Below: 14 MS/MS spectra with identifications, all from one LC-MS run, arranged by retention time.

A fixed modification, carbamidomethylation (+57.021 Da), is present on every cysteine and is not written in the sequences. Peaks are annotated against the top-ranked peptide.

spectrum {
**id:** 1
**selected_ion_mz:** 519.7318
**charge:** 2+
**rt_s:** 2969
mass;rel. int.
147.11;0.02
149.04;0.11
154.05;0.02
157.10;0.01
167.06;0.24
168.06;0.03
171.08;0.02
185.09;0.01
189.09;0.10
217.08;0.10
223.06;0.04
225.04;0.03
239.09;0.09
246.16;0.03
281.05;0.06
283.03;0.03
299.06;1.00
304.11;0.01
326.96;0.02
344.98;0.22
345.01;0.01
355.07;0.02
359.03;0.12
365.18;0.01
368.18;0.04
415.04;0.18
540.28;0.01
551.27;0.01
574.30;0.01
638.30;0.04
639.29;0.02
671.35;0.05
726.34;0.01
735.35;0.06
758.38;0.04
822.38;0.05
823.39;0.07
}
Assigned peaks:
  147.11 y1
  365.18 y3
  551.27 y4
  638.30 y5
  735.35 y6
  368.18 y6^2
  822.38 y7
  217.08 b2
  304.11 b3
  574.30 y5-CH4SO
  671.35 y6-CH4SO
  758.38 y7-CH4SO
  189.09 a2
Candidate peptides:
1) SESPSWM(ox)AK, probability 0.90
Calculated mass: 1037.4488 Da
Backbone bonds with an ion: 6 of 8
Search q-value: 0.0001
Protein: Ribosome maturation factor RimP (rimP, Q6MMS8)
Protein positions: 2-10
Measured neutral mass: 1037.449 Da

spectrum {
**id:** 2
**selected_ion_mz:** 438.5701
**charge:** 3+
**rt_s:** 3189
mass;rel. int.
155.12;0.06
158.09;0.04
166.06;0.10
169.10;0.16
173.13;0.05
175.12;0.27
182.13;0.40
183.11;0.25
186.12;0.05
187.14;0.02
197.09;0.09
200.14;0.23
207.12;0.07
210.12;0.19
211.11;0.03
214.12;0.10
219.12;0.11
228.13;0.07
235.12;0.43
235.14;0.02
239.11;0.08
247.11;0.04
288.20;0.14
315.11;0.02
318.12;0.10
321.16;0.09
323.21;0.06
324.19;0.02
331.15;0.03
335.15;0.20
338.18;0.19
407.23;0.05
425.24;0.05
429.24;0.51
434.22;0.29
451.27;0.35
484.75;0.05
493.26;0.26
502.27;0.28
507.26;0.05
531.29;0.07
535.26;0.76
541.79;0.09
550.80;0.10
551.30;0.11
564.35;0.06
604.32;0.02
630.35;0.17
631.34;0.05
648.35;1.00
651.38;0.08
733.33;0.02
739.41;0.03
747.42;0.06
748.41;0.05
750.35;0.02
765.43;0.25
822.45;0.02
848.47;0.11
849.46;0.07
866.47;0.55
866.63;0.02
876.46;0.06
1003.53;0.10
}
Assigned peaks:
  175.12 y1
  338.18 y2
  451.27 y3
  564.35 y4
  651.38 y5
  765.43 y6
  866.47 y7
  1003.53 y8
  502.27 y8^2
  550.80 y9^2
  214.12 b2
  750.35 b7
  158.09 y1-NH3
  321.16 y2-NH3
  747.42 y6-H2O
  848.47 y7-H2O
  493.26 y8-H2O^2
  541.79 y9-H2O^2
  197.09 b2-NH3
  186.12 a2
  551.30 y9^2 iso1
Candidate peptides:
1) VNPHTNSLIYR, probability 0.99
Calculated mass: 1312.6888 Da
Backbone bonds with an ion: 9 of 10
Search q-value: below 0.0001
Measured neutral mass: 1312.688 Da

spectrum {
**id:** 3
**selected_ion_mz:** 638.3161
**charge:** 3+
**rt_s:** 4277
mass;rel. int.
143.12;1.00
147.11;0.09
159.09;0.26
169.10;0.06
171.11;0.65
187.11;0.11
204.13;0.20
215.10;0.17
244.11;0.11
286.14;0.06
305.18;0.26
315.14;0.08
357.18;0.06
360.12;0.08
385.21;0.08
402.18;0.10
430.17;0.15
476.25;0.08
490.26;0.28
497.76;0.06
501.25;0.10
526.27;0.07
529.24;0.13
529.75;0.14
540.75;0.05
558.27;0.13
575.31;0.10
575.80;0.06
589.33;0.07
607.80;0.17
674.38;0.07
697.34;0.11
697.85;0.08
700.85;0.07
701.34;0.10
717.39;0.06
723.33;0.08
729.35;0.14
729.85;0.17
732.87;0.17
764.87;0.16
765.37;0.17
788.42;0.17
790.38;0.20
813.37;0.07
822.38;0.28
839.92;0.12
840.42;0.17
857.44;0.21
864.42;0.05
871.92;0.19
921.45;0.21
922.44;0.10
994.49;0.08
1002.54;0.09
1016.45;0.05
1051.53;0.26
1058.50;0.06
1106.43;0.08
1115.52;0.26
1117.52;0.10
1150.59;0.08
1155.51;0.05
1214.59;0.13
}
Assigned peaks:
  147.11 y1
  204.13 y2
  305.18 y3
  490.26 y5
  589.33 y6
  717.39 y7
  864.42 y8
  921.45 y9
  1058.50 y10
  529.75 y10^2
  1115.52 y11
  558.27 y11^2
  1214.59 y12
  607.80 y12^2
  700.85 y13^2
  729.35 y14^2
  764.87 y15^2
  822.38 y16^2
  871.92 y17^2
  171.11 b2
  385.21 b4
  187.11 y2-NH3
  857.44 y9-CH4SO
  497.76 y10-CH4SO^2
  1051.53 y11-CH4SO
  526.27 y11-CH4SO^2
  1150.59 y12-CH4SO
  575.80 y12-CH4SO^2
  732.87 y15-CH4SO^2
  790.38 y16-CH4SO^2
  813.37 y16-H2O^2
  839.92 y17-CH4SO^2
  143.12 a2
  215.10 int. VD
  286.14 int. VDA
  315.14 int. AGW
  430.17 int. DAGW
  159.09 imm. W
  701.34 y13^2 iso1
  729.85 y14^2 iso1
  765.37 y15^2 iso1
  840.42 y17-CH4SO^2 iso1
Candidate peptides:
1) AVVDAGWVGHGM(ox)QVGQTGK, probability 0.99
Calculated mass: 1911.9261 Da
Backbone bonds with an ion: 16 of 18
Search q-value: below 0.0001
Measured neutral mass: 1911.926 Da

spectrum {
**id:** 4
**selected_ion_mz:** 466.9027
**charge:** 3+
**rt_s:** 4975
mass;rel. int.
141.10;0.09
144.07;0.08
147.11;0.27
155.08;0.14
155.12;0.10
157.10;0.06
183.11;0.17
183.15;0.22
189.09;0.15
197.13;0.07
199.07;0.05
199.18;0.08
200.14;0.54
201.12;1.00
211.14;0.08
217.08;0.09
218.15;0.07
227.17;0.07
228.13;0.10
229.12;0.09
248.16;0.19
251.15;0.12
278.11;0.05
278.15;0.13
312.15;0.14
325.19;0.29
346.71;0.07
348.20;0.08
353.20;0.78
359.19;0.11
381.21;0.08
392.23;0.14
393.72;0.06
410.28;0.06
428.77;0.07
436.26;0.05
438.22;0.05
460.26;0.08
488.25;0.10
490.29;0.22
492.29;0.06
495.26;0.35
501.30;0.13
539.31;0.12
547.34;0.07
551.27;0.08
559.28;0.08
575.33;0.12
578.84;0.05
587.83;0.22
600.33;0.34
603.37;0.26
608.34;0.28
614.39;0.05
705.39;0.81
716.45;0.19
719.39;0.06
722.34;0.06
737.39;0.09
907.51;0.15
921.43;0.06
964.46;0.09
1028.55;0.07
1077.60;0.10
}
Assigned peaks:
  147.11 y1
  278.15 y2
  492.29 y4
  722.34 y6
  964.46 y8
  551.27 y9^2
  157.10 a2
Candidate peptides:
1) SPLHLEDDTIMK, probability 0.90
Calculated mass: 1397.6861 Da
Backbone bonds with an ion: 6 of 11
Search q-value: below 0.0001
Protein: site-specific DNA-methyltransferase (adenine-specific) (hsdM, Q6MH61)
Protein positions: 269-280
Measured neutral mass: 1397.686 Da
Apparently also in the isolation window: DLPINYAK (2+, m/z 467.26): y2 218.15, b2 229.12, y3 381.21, y4 495.26, y5 608.34, y6 705.39

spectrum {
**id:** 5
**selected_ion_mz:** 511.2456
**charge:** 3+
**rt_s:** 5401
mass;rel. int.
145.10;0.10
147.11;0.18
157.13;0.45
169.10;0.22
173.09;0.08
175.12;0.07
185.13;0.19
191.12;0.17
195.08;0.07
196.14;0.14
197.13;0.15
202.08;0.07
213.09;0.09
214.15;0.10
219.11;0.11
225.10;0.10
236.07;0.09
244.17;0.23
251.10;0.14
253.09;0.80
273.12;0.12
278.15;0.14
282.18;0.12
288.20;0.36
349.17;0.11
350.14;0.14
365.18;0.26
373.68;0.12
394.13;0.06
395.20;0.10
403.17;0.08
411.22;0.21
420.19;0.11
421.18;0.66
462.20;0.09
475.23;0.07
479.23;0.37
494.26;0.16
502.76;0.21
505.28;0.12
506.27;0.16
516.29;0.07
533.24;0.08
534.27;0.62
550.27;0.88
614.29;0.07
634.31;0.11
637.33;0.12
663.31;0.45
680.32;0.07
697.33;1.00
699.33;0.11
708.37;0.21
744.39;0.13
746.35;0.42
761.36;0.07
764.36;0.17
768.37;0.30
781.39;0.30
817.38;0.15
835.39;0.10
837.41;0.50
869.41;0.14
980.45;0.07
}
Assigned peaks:
  147.11 y1
  278.15 y2
  365.18 y3
  479.23 y4
  550.27 y5
  697.33 y6
  349.17 y6^2
  768.37 y7
  869.41 y8
  253.09 b2
  350.14 b3
  421.18 b4
  534.27 b5
  663.31 b6
  764.36 b7
  835.39 b8
  462.20 y4-NH3
  533.24 y5-NH3
  980.45 y9-H2O
  403.17 b4-H2O
  746.35 b7-H2O
  373.68 b7-H2O^2
  817.38 b8-H2O
  225.10 a2
  506.27 a5
  145.10 int. TA-CO
  157.13 int. AI-CO
  169.10 int. PA
  173.09 int. TA
  185.13 int. AI
  191.12 int. AF-CO
  202.08 int. NS
  219.11 int. AF
  273.12 int. ANS
  282.18 int. PAI
  411.22 int. PAIE
  420.19 int. FANS
Candidate peptides:
1) DHPAIETAFANSMK, probability 0.99
Calculated mass: 1530.7137 Da
Backbone bonds with an ion: 12 of 13
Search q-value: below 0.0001
Protein: Large ribosomal subunit protein uL10 (rplJ, Q6MJ05)
Protein positions: 71-84
Measured neutral mass: 1530.715 Da

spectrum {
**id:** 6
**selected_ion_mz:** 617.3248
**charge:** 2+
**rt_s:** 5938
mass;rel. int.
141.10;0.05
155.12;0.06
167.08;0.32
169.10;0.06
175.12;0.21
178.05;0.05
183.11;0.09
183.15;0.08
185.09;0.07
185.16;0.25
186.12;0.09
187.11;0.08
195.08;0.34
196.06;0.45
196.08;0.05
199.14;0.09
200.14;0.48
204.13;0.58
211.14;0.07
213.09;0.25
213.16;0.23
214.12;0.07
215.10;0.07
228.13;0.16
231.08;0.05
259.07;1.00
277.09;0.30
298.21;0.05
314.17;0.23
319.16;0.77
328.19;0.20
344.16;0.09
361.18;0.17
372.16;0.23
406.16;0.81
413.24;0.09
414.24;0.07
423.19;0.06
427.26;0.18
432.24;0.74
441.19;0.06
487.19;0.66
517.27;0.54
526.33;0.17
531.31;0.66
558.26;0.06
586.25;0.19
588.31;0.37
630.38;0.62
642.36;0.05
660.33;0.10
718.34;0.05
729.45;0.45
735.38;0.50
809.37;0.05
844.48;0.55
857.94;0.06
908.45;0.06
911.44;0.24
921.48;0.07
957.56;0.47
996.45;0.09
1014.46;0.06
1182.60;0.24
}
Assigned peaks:
  204.13 y2
  319.16 y3
  432.24 y4
  531.31 y5
  630.38 y6
  729.45 y7
  844.48 y8
  957.56 y9
  277.09 b2
  186.12 y2-H2O
  187.11 y2-NH3
  414.24 y4-H2O
  213.09 b2-CH4SO
  259.07 b2-H2O
  372.16 b3-H2O
  487.19 b4-H2O
  586.25 b5-H2O
  185.16 int. VI-CO
  199.14 int. VV
  213.16 int. VI
  215.10 int. DV
  298.21 int. VVV
  314.17 int. DVV
  328.19 int. LDV
  413.24 int. DVVV
  427.26 int. LDVV
Candidate peptides:
1) EM(ox)LDVVVIDGK, probability 0.99
Calculated mass: 1232.6322 Da
Backbone bonds with an ion: 8 of 10
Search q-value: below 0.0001
Protein: succinate dehydrogenase (sdhA, Q6MRQ0)
Protein positions: 192-202
Measured neutral mass: 1232.635 Da

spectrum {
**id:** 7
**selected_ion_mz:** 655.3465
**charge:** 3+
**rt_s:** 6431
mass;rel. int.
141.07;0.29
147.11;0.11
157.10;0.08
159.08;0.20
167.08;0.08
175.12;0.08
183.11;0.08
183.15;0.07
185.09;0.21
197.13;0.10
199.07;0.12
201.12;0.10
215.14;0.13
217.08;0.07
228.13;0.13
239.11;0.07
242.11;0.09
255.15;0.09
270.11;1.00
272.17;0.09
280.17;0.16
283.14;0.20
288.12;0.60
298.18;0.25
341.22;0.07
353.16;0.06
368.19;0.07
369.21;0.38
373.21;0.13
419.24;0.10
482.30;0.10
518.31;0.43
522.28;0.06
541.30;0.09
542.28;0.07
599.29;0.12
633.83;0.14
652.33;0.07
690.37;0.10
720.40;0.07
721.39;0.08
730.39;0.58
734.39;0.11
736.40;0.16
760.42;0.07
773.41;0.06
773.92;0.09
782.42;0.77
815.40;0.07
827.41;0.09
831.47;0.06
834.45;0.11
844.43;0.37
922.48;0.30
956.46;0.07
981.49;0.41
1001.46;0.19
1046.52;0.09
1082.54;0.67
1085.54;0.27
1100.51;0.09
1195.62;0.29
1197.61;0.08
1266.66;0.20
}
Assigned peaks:
  175.12 y1
  272.17 y2
  419.24 y3
  518.31 y4
  730.39 y6
  844.43 y7
  981.49 y8
  1082.54 y9
  1195.62 y10
  1266.66 y11
  633.83 y11^2
  690.37 y12^2
  782.42 y14^2
  159.08 b2
  288.12 b3
  255.15 y2-NH3
  141.07 b2-H2O
  270.11 b3-H2O
  157.10 int. PS-CO
  167.08 int. PS-H2O
  183.11 int. SI-H2O
  185.09 int. PS
  197.13 int. IT-H2O
  199.07 int. SE-H2O
  201.12 int. SI
  215.14 int. IT
  217.08 int. SE
  239.11 int. TH
  280.17 int. IPS-H2O
  298.18 int. IPS
  353.16 int. THN
  369.21 int. PSIA
  482.30 int. PSIAI
Candidate peptides:
1) ASEIPSIAITHNPDVFPR, probability 0.99
Calculated mass: 1963.0163 Da
Backbone bonds with an ion: 14 of 17
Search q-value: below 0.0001
Protein: Phosphoesterase (Bd3503, Q6MHN7)
Protein positions: 181-198
Measured neutral mass: 1963.018 Da

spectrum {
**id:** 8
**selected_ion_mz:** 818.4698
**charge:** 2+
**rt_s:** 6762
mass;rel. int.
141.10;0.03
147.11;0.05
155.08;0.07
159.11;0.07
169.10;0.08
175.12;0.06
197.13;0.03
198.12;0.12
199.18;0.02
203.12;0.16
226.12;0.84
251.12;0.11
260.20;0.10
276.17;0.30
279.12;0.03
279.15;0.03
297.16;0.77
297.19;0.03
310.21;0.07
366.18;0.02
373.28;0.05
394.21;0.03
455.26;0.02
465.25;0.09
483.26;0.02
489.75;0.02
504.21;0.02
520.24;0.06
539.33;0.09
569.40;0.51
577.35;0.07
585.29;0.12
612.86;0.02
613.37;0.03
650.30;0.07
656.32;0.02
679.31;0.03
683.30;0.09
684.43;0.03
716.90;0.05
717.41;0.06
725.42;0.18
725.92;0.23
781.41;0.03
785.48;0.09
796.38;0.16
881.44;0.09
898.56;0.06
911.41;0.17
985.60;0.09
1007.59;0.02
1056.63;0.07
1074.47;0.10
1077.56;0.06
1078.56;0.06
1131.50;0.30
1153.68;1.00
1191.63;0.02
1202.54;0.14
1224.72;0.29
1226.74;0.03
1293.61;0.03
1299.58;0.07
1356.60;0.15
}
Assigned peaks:
  147.11 y1
  260.20 y2
  373.28 y3
  569.40 y5
  684.43 y6
  785.48 y7
  898.56 y8
  985.60 y9
  1056.63 y10
  1153.68 y11
  577.35 y11^2
  1224.72 y12
  612.86 y12^2
  725.42 y14^2
  483.26 b5
  716.90 y14-NH3^2
  169.10 b2-H2O
  394.21 b4-H2O
  465.25 b5-H2O
  159.11 a2
  455.26 a5
  297.16 int. PQA
  310.21 int. PVI
  585.29 int. PASLTD
  613.37 y12^2 iso1
  717.41 y14-NH3^2 iso1
  725.92 y14^2 iso1
Candidate peptides:
1) SVPQAPASLTDPVILK, probability 0.99
Calculated mass: 1634.9243 Da
Backbone bonds with an ion: 12 of 15
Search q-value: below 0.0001
Protein: Uncharacterized protein (Bd0274, Q6MR27)
Protein positions: 183-198
Measured neutral mass: 1634.925 Da
Apparently also in the isolation window: FMGPAGYDLYEDTR (2+, m/z 817.87): y1 175.12, y2 276.17, b2 279.12, y4 520.24, y5 683.30, y7 911.41, y8 1074.47, y9 1131.50, y10 1202.54, y11 1299.58, y12 1356.60

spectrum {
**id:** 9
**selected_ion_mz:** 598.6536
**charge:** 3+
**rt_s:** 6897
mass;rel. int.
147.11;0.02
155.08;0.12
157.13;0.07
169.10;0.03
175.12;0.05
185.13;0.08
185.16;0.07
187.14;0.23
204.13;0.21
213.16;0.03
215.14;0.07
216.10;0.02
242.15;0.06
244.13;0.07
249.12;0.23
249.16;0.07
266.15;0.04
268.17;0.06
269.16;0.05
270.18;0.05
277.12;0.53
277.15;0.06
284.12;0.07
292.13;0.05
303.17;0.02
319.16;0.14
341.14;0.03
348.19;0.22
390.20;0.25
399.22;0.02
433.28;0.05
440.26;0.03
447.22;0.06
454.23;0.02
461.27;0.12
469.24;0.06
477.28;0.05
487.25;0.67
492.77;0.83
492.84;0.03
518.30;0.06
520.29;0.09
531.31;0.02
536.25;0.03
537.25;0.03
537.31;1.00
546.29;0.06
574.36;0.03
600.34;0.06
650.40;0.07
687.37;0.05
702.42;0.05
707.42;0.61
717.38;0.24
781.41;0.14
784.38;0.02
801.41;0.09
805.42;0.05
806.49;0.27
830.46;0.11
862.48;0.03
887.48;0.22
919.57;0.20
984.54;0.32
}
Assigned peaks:
  147.11 y1
  204.13 y2
  319.16 y3
  390.20 y4
  487.25 y5
  244.13 y5^2
  600.34 y6
  687.37 y7
  801.41 y8
  805.42 y14^2
  185.13 b2
  348.19 b3
  461.27 b4
  574.36 b5
  702.42 b6
  469.24 y5-H2O
  784.38 y8-NH3
  157.13 a2
  433.28 a4
  284.12 int. PAD
  341.14 int. PADG
  518.30 int. YLLQ
Candidate peptides:
1) LAYLLQYQNSIPADGK, probability 0.99
Calculated mass: 1792.9359 Da
Backbone bonds with an ion: 13 of 15
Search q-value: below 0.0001
Protein: DUF481 domain-containing protein (B9G79_17480, A0A1Z3NCQ4)
Protein positions: 207-222
Measured neutral mass: 1792.939 Da
Apparently also in the isolation window: FELVGIPPAPR (2+, m/z 598.34): y1 175.12, b2 277.12, y4 440.26, y5 537.31, b5 546.29, y6 650.40, y7 707.42, y8 806.49, y9 919.57

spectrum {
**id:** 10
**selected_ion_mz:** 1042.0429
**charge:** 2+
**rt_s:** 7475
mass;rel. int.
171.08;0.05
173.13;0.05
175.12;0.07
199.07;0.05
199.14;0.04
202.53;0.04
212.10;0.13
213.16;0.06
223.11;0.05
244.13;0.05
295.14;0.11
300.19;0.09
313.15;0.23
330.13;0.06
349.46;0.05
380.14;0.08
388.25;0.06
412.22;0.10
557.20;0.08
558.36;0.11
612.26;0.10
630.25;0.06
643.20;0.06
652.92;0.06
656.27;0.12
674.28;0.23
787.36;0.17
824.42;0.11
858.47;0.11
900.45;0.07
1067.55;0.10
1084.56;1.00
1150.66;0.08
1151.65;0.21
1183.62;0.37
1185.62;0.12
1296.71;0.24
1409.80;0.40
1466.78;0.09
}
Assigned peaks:
  858.47 y8
  1084.56 y10
  1183.62 y11
  1296.71 y12
  1409.80 y13
  674.28 b6
  787.36 b7
  900.45 b8
  244.13 y2-NH3
  199.07 b2-CH4SO
  557.20 b5-H2O
  656.27 b6-H2O
  212.10 int. PN
  213.16 int. VL
  295.14 int. PNT-H2O
  313.15 int. PNT
  412.22 int. PNTV
  612.26 int. PEVNGD
Candidate peptides:
1) M(ox)DPNTVLIVPEVNGDLVNK, probability 0.90
Calculated mass: 2082.0667 Da
Backbone bonds with an ion: 5 of 18
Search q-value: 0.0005
Protein: Aspartate-semialdehyde dehydrogenase (asd, Q6MQI2)
Protein positions: 93-111
Measured neutral mass: 2082.071 Da

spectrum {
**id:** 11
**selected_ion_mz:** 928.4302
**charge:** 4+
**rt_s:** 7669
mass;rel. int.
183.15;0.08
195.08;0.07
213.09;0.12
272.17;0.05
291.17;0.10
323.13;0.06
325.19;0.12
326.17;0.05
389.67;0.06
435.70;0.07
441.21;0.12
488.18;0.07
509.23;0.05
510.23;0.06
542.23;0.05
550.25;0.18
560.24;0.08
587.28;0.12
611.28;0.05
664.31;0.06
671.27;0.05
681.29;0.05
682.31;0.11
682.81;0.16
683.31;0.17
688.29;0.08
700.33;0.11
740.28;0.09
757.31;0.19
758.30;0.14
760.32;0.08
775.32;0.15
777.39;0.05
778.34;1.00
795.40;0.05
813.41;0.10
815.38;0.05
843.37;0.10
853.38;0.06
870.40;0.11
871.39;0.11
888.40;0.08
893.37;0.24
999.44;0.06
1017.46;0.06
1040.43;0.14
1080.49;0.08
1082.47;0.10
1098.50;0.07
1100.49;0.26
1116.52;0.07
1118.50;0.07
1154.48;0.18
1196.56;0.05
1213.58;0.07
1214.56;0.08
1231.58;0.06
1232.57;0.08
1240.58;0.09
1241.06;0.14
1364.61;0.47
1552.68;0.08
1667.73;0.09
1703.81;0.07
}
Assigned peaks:
  291.17 y3
  550.25 y6
  681.29 y7
  778.34 y8
  389.67 y8^2
  893.37 y9
  1040.43 y10
  1154.48 y11
  1364.61 y13
  682.81 y13^2
  1552.68 y15
  1667.73 y16
  1240.58 y25^2
  560.24 b5
  688.29 b6
  775.32 b7
  888.40 b8
  1017.46 b9
  1118.50 b10
  1231.58 b11
  760.32 y8-H2O
  213.09 b2-NH3
  542.23 b5-H2O
  671.27 b6-NH3
  757.31 b7-H2O
  758.30 b7-NH3
  870.40 b8-H2O
  871.39 b8-NH3
  999.44 b9-H2O
  1100.49 b10-H2O
  1213.58 b11-H2O
  1214.56 b11-NH3
  325.19 int. PLN
  441.21 int. PTGGQ
  488.18 int. PMGSD
  587.28 int. PLNFD
  683.31 y13^2 iso1
Candidate peptides:
1) QTQSDQSIETLPTGGQSTAIDSTPLNFDPMGSDSGK, probability 0.90
Calculated mass: 3709.6901 Da
Backbone bonds with an ion: 17 of 35
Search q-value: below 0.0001
Protein: Peptidoglycan-associated lipoprotein (pal, A0A1Z3NBG7)
Protein positions: 22-57
Measured neutral mass: 3709.692 Da

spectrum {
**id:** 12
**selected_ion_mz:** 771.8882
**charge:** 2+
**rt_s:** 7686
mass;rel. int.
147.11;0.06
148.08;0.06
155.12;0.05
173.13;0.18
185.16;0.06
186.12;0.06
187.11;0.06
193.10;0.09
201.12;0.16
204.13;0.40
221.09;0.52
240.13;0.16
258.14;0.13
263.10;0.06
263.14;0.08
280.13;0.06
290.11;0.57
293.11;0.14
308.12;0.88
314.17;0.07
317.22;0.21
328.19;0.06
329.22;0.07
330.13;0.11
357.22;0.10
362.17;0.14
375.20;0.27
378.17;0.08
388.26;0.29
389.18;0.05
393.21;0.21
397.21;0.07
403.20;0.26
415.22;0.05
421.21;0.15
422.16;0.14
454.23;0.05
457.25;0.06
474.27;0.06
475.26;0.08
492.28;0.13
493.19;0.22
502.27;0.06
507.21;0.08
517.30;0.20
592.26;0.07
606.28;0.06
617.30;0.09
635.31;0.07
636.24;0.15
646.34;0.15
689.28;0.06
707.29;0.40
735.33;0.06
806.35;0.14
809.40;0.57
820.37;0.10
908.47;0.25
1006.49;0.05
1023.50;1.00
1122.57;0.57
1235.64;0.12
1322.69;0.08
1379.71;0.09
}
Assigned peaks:
  147.11 y1
  204.13 y2
  317.22 y3
  388.26 y4
  517.30 y5
  646.34 y6
  809.40 y7
  908.47 y8
  1023.50 y9
  1122.57 y10
  1235.64 y11
  1322.69 y12
  1379.71 y13
  221.09 b2
  308.12 b3
  421.21 b4
  635.31 b6
  186.12 y2-H2O
  187.11 y2-NH3
  290.11 b3-H2O
  403.20 b4-H2O
  502.27 b5-H2O
  193.10 a2
  280.13 a3
  393.21 a4
  173.13 int. SL-CO
  201.12 int. SL
  240.13 int. GSL-H2O
  258.14 int. GSL
  263.14 int. VY
  293.11 int. YE
  314.17 int. VDV
  328.19 int. LVD
  330.13 int. EEA
  357.22 int. GSLV
  378.17 int. DVY
  415.22 int. SLVD
  422.16 int. YEE
  493.19 int. YEEA
  507.21 int. DVYE
Candidate peptides:
1) YGSLVDVYEEAIGK, probability 0.99
Calculated mass: 1541.7613 Da
Backbone bonds with an ion: 13 of 13
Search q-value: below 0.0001
Protein: Long-chain-fatty-acid--CoA ligase (fadD, Q6MM42)
Protein positions: 22-35
Measured neutral mass: 1541.762 Da

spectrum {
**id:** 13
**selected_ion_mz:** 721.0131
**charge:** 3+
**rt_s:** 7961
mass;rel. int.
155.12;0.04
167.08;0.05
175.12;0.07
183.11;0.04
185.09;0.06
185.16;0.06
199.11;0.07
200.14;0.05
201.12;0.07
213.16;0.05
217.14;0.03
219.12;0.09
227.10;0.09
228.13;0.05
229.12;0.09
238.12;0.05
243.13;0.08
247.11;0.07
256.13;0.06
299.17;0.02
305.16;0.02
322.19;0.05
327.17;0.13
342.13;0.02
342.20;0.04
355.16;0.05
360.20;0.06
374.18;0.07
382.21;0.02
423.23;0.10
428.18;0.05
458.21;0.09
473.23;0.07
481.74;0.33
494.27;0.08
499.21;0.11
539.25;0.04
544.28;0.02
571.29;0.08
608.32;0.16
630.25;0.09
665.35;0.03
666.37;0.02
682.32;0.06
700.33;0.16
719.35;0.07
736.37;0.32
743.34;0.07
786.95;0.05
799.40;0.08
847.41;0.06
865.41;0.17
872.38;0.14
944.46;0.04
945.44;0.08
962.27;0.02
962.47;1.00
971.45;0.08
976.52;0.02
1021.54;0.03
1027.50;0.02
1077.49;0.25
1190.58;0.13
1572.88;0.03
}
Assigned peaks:
  175.12 y1
  322.19 y2
  423.23 y3
  494.27 y4
  608.32 y5
  736.37 y6
  865.41 y7
  962.47 y8
  481.74 y8^2
  1077.49 y9
  539.25 y9^2
  1190.58 y10
  428.18 b5
  499.21 b6
  630.25 b7
  743.34 b8
  872.38 b9
  971.45 b10
  305.16 y2-NH3
  719.35 y6-NH3
  847.41 y7-H2O
  944.46 y8-H2O
  945.44 y8-NH3
  167.08 int. PS-H2O
  185.09 int. PS
  185.16 int. VL-CO
  199.11 int. PE-CO
  201.12 int. EV-CO
  213.16 int. VL
  227.10 int. PE
  229.12 int. EV
  238.12 int. PSA-H2O
  243.13 int. LE
  256.13 int. PSA
  327.17 int. PSAA
  342.13 int. DPE
  342.20 int. LEV
  355.16 int. PEQ
  374.18 int. MLE
  458.21 int. PSAAM
  571.29 int. PSAAML
Candidate peptides:
1) GDPSAAMLEVLDPEQNATFR, probability 0.99
Calculated mass: 2160.0157 Da
Backbone bonds with an ion: 15 of 19
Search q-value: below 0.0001
Protein: Lon protease 2 (lon2, Q6MGP8)
Protein positions: 439-458
Measured neutral mass: 2160.017 Da

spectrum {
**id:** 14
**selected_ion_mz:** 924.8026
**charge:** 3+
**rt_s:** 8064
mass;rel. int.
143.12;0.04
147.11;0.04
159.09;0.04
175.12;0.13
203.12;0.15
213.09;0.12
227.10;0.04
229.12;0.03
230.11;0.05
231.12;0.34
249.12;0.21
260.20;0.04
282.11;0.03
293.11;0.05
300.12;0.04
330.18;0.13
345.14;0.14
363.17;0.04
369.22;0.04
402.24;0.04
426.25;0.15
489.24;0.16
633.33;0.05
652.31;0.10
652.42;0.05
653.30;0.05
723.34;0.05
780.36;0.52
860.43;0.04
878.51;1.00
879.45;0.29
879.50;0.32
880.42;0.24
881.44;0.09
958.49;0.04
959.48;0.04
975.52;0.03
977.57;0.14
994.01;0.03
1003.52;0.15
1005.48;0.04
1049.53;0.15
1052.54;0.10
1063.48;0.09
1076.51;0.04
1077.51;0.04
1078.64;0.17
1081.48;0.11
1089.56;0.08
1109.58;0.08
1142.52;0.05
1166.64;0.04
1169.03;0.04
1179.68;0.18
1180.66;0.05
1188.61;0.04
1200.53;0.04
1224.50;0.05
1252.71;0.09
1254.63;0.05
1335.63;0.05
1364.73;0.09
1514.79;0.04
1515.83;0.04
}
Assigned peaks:
  175.12 y1
  369.22 y3
  426.25 y4
  652.42 y6
  878.51 y8
  977.57 y9
  1078.64 y10
  1179.68 y11
  1364.73 y13
  231.12 b2
  330.18 b3
  1081.48 b9
  203.12 a2
  345.14 int. ETN
  363.17 int. TNF
Candidate peptides:
1) MVVMEETNFVEVNATTVPELLGPPR, probability 0.99
Calculated mass: 2771.3874 Da
Backbone bonds with an ion: 12 of 24
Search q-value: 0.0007
Protein: Lon protease 2 (lon2, Q6MGP8)
Protein positions: 564-588
Measured neutral mass: 2771.386 Da

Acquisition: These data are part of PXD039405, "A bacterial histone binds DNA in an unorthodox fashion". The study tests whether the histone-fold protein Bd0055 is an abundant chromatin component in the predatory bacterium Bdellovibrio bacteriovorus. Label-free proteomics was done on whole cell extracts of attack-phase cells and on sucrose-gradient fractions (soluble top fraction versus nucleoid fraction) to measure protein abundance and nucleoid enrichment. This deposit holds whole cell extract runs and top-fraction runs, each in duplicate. Conditions of this sample: organism: Bdellovibrio bacteriovorus; material: cells; extract: whole cell extract; method: Q Exactive, HCD, 120 min gradient. Digest: trypsin. The method of fragmentation was HCD.